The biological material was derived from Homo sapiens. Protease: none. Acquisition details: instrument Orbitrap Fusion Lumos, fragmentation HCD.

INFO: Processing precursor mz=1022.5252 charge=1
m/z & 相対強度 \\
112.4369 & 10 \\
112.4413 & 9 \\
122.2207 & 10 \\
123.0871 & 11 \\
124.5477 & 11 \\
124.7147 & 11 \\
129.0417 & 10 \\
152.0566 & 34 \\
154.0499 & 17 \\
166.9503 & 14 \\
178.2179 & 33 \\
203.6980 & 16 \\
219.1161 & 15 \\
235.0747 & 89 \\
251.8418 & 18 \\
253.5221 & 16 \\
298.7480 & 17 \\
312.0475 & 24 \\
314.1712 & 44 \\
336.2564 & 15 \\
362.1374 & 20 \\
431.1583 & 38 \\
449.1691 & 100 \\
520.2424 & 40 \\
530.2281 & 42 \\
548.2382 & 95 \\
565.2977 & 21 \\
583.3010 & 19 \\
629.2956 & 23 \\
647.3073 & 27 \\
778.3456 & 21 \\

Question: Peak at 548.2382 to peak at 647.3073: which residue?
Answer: Taking the difference yields 99.0691, in agreement with valine (V), residue mass 99.0684.

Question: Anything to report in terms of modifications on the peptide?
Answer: Yes, the following: oxidation on M2.

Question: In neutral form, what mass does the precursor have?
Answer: Using (m/z − 1.00728) × 1, the mass is 1021.518 Da.

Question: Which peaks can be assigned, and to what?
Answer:
235.0747: b(2)
314.1712: VDV internal
362.1374: M[Oxidation]VD internal
431.1583: b(4)-H2O
449.1691: b(4)
520.2424: a(5)
530.2281: b(5)-H2O
548.2382: b(5)
629.2956: b(6)-H2O
647.3073: b(6)
778.3456: b(7)

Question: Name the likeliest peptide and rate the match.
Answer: SM[Oxidation]VDVVMLL
Match probability: 99%

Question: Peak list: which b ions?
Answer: b2, b4, b5, b6 and b7.

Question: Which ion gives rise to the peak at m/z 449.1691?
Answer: The ion b(4) accounts for m/z 449.1691: the first 4 residues (SMVD), charge 1+.